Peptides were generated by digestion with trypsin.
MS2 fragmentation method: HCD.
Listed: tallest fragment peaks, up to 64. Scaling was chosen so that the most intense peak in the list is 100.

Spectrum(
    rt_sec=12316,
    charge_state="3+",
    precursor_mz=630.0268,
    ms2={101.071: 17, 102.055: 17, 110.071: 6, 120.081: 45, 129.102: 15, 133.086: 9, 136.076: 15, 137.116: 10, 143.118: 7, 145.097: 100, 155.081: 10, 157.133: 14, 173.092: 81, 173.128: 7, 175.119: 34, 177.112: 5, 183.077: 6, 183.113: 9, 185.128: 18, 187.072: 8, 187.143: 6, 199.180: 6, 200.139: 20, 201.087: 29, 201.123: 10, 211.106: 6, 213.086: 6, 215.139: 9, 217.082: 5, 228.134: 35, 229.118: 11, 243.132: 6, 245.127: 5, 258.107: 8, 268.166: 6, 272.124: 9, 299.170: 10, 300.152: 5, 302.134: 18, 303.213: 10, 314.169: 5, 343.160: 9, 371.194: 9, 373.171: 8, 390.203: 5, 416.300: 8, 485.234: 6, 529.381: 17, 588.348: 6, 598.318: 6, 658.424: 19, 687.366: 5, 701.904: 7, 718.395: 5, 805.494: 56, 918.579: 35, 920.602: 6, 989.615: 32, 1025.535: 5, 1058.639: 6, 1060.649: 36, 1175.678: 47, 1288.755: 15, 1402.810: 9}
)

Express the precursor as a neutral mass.
The m/z less the proton mass (1.00728), all multiplied by 3, is 1887.059 Da.

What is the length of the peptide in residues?
Residues: 17.

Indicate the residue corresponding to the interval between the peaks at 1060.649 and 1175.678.
The spacing comes out at 115.029. That corresponds to aspartate (D), residue mass 115.027.

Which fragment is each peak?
{"175.119": "y1", "303.213": "y2", "416.300": "y3", "529.381": "y4", "658.424": "y5", "805.494": "y6", "918.579": "y7", "989.615": "y8", "1060.649": "y9", "1175.678": "y10", "588.348": "y10++", "1288.755": "y11", "1402.810": "y12", "701.904": "y12++", "173.092": "b2", "302.134": "b3", "373.171": "b4", "200.139": "y3-NH3++", "155.081": "b2-H2O", "145.097": "a2", "157.133": "int. AL-CO", "183.077": "int. AE-H2O", "185.128": "int. AL", "187.072": "int. DA", "201.087": "int. AE", "201.123": "int. LD-CO", "215.139": "int. EL-CO", "228.134": "int. LN", "229.118": "int. LD", "243.132": "int. EL", "258.107": "int. DAA", "272.124": "int. AEA", "299.170": "int. ALN", "314.169": "int. EAL", "343.160": "int. NLD", "371.194": "int. LDAA", "390.203": "int. LFE", "102.055": "immonium E", "120.081": "immonium F"}

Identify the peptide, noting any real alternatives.
TAEALNLDAALFELIKR (confident, 99%)

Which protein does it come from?
Serine/threonine-protein kinase SMG1 (SMG1, Q96Q15), residues 3316 to 3332.

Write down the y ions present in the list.
y1, y2, y3, y4, y5, y6, y7, y8, y9, y10, y11 and y12.

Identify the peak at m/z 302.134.
The peak at m/z 302.134 comes from b3, that is, the first 3 residues (TAE), charge 1+.

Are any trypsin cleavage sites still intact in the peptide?
1 (after K16).